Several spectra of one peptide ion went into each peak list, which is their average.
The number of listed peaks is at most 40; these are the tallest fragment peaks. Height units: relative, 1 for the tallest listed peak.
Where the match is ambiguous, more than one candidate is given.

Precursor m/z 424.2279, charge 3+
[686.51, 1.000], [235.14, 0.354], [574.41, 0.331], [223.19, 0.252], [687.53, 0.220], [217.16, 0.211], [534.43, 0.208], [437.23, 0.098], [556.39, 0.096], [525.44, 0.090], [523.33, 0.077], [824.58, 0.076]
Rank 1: WFNHIDALVR (60%)
Peak annotations:
[686.51, 1.000] y6, [235.14, 0.354] ?, [574.41, 0.331] ?, [223.19, 0.252] ?, [687.53, 0.220] y6 M+1, [217.16, 0.211] ?, [534.43, 0.208] ?, [437.23, 0.098] ?, [556.39, 0.096] y5-17, [525.44, 0.090] ?, [523.33, 0.077] ?, [824.58, 0.076] ?

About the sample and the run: Species sampled: Zea mays. Which fragmentation method? HCD. MS2 resolution: low (0.5 m/z tolerance).